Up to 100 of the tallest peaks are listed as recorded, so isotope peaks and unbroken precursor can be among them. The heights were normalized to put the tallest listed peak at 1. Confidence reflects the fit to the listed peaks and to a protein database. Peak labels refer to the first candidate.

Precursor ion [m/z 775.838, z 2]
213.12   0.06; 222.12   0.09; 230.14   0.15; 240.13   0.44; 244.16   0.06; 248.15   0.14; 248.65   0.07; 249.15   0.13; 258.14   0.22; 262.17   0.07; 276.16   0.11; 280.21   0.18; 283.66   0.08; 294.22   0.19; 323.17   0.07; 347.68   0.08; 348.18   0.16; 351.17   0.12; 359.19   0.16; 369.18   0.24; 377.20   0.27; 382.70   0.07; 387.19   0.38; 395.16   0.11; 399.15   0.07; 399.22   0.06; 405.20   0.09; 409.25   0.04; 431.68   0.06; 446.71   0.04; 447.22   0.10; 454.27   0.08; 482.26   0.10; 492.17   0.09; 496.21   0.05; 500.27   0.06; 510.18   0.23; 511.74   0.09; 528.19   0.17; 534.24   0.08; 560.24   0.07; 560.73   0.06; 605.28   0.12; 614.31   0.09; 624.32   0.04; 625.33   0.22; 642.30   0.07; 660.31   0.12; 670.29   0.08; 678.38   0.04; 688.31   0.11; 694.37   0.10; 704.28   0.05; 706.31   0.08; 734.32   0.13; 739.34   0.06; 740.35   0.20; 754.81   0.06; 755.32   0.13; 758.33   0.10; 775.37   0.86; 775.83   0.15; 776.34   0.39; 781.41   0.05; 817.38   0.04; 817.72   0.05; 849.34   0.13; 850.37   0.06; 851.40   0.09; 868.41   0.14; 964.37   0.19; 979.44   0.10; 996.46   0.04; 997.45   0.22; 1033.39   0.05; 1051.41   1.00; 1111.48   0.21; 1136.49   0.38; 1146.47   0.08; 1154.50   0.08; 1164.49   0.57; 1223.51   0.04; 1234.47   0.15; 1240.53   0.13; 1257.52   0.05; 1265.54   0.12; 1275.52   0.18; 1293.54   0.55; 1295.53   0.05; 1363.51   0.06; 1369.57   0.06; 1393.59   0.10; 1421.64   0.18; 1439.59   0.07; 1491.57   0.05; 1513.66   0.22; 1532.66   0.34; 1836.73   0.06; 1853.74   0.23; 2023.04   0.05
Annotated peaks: 240.13 is b2-H2O, 258.14 is b2, 276.16 is y2, 369.18 is b3-H2O, 387.19 is b3, 405.20 is y3, 482.26 is b4-H2O, 500.27 is b4, 534.24 is y4, 605.28 is y5, 734.32 is y6, 849.34 is y7, 964.37 is y8, 1033.39 is y9-H2O, 1051.41 is y9, 1146.47 is b10, 1164.49 is y10, 1257.52 is b11-H2O, 1275.52 is b11, 1293.54 is y11, 1421.64 is y12
Proposed peptide: EKEISDDEAEEEK, 0.99
PTMs: none
Explained intensity: 34%
Backbone bonds with an ion: 11 of 12
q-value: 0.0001
Source protein: Heat shock protein HSP 90-beta (HSP90AB1, P08238)
Species: Homo sapiens
Precursor neutral mass: 1549.661 Da
Residues whose order the peaks leave open: E12-K13

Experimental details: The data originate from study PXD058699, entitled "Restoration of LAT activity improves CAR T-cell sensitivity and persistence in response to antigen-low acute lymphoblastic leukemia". Sample species: Homo sapiens. The peptides result from digestion with trypsin. Spectra from Q Exactive HF-X. The software merged each recognised isotope cluster into one peak at charge 1.